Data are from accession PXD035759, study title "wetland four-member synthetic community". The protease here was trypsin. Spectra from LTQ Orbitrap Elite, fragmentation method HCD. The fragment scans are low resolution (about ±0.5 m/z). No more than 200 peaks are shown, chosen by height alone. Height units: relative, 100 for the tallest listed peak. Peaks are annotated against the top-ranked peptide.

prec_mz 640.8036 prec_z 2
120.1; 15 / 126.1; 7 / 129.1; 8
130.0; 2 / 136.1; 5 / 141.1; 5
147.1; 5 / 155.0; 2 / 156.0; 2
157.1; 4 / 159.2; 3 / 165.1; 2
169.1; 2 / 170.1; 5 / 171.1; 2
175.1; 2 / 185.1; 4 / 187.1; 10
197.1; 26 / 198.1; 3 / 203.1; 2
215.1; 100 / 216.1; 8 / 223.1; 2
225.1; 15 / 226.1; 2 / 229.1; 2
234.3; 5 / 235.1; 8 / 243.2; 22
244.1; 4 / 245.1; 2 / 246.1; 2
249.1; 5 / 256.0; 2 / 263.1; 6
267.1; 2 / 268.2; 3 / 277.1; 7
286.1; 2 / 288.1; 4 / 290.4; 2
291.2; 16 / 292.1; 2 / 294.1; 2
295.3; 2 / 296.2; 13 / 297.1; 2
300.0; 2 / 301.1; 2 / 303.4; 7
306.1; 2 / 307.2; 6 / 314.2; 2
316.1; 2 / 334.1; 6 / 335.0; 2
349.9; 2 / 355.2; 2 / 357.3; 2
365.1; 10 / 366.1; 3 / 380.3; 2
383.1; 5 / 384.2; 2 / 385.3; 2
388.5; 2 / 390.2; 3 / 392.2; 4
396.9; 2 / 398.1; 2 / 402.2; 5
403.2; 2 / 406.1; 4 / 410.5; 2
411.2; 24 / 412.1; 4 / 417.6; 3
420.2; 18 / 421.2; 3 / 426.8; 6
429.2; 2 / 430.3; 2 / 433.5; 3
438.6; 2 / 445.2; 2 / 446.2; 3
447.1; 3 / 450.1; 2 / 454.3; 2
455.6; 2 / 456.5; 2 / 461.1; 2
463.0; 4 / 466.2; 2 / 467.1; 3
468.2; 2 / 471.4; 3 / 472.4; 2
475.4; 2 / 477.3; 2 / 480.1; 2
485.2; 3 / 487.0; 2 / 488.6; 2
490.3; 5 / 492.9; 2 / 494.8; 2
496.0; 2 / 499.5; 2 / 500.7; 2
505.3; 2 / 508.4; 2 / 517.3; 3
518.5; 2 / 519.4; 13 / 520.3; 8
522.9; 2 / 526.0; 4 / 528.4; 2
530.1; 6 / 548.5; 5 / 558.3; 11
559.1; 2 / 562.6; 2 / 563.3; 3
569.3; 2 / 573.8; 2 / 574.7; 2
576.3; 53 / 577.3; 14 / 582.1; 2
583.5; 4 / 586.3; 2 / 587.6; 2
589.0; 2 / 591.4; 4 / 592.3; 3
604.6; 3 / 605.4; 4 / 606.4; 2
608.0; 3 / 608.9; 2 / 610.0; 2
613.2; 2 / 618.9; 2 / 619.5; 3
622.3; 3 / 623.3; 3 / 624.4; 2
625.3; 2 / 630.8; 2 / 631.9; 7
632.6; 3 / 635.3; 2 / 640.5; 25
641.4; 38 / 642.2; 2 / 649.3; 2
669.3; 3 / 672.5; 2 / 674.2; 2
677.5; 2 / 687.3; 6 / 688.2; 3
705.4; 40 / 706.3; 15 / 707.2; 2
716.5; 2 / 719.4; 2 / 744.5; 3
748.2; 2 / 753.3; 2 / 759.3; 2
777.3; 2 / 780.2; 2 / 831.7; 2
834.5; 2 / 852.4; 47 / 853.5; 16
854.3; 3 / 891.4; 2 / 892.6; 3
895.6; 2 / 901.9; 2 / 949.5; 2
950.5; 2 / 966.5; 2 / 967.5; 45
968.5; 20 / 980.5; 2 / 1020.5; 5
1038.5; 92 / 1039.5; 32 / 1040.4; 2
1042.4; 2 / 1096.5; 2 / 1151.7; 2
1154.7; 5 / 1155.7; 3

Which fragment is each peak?
ion	m/z
immonium F	120.1
y1	147.1
a2	215.1
b2-18	225.1
y2	234.3
b2	243.2
y3	291.2
b3-18	296.2
b3	314.2
b4-18	411.2
b4-18 M+1	412.1
y4	420.2
y4 M+1	421.2
b4	429.2
y5	519.4
b5-18 or y6-18	558.3
y6 or b5	576.3
y7	705.4
y7 M+1	706.3
y8	852.4
y8 M+1	853.5
y9-18	949.5
y9-18 M+1	950.5
y9	967.5
y9 M+1	968.5
y10-18	1020.5
y10	1038.5
y10 M+1	1039.5

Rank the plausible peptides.
EIADFEGVEGSK, probability 0.99

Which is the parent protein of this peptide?
Copper amine oxidase domain protein (Ccel_0901, B8I8P0, Ruminiclostridium cellulolyticum), residues 58 to 69.

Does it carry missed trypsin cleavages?
Missed sites: 0.

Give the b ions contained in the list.
b2, b3 and b4.